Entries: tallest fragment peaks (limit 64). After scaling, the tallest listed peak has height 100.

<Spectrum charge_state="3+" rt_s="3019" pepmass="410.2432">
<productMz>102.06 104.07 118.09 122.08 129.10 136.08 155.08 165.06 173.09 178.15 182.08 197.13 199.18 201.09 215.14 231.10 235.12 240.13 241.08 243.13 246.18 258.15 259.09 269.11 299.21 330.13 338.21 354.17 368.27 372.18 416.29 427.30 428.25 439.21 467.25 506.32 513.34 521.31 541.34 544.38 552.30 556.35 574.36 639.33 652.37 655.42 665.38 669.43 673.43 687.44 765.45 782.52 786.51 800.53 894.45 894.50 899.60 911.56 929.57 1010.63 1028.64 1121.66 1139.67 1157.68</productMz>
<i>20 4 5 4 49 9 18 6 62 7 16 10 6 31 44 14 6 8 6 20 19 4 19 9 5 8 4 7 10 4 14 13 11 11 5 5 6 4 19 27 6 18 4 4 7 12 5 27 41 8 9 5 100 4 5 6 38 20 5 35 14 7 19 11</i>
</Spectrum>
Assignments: 118.09 y1, 246.18 y2, 416.29 y4, 544.38 y5, 673.43 y6, 786.51 y7, 899.60 y8, 1028.64 y9, 1157.68 y10, 201.09 b2, 330.13 b3, 655.42 y6-18, 1010.63 y9-18, 1139.67 y10-18, 173.09 a2, 215.14 internal EI-28, 231.10 internal EE-28, 240.13 internal EK-18, 241.08 internal EE-18, 243.13 internal EI, 258.15 internal EK, 259.09 internal EE, 299.21 internal KGL, 354.17 internal EEI-18, 372.18 internal EEI, 427.30 internal KGLK, 428.25 internal LEKG, 102.06 immonium E
Rank 1: AEEILEKGLKV [0.99]
Calculated mass: 1227.7075 Da | Precursor mass error: +0.3 ppm | Bonds covered: 9 of 10 | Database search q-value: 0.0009 | Source protein: Large ribosomal subunit protein uL5 (RPL11, P62913) | Location: 79-89 | Order taken from the database: G8-L9

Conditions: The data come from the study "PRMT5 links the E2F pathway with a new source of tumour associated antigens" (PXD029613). The biological material was derived from Homo sapiens. The experiment did not involve protease digestion of the sample. The mass spectrometer used for acquisition was Orbitrap Fusion Lumos.